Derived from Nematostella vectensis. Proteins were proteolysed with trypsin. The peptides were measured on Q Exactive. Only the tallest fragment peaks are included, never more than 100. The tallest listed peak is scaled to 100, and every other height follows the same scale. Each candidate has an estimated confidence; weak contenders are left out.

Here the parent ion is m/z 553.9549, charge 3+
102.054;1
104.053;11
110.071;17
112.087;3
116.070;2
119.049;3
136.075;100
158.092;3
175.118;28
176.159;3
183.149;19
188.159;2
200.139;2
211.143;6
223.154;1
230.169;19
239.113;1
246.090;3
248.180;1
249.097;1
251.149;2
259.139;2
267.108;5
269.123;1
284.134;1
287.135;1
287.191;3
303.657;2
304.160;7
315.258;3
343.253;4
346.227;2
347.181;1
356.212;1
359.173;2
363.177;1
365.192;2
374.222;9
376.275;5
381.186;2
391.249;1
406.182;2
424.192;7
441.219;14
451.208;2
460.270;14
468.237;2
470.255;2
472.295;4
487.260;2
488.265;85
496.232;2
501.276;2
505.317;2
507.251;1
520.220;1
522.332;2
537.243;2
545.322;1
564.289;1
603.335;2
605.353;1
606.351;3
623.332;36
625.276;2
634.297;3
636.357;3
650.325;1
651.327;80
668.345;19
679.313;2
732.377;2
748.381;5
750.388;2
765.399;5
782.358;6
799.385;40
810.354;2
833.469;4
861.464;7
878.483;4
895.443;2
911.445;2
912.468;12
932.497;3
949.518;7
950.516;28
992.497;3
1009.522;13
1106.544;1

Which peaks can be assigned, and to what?
175.118: y1 | 304.160: y2 | 441.219: y3 | 668.345: y5 | 799.385: y6 | 912.468: y7 | 1009.522: y8 | 287.191: b1 | 374.222: b2 | 488.265: b3 | 651.327: b4 | 748.381: b5 | 861.464: b6 | 992.497: b7 | 1106.544: b8 | 158.092: y1-NH3 | 287.135: y2-NH3 | 424.192: y3-NH3 | 782.358: y6-NH3 | 895.443: y7-NH3 | 356.212: b2-H2O | 470.255: b3-H2O | 634.297: b4-NH3 | 346.227: a2 | 460.270: a3 | 623.332: a4 | 833.469: a6 | 183.149: PI-CO internal | 211.143: PI internal | 223.154: LH-CO internal | 239.113: HE-CO internal | 246.090: MN internal | 249.097: HE-H2O internal | 251.149: LH internal | 267.108: HE internal | 359.173: IMN internal | 365.192: NLH internal | 496.232: MNLH internal | 102.054: imm E | 104.053: imm M | 110.071: imm H | 112.087: imm R-NH3 | 136.075: imm Y | 230.169: intact tag

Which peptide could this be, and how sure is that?
1) [+229.1629]-GSNYPIMNLHER (prob. 99%)

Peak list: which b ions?
b1, b2, b3, b4, b5, b6, b7 and b8.

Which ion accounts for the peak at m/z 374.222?
The annotation at m/z 374.222 is b2, which stands for the first 2 residues (GS), charge 1+.

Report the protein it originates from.
ethanolamine-phosphate cytidylyltransferase (NEMVEDRAFT_v1g175500, A7SY83), residues 249 to 260.

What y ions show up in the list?
y1, y2, y3, y5, y6, y7 and y8.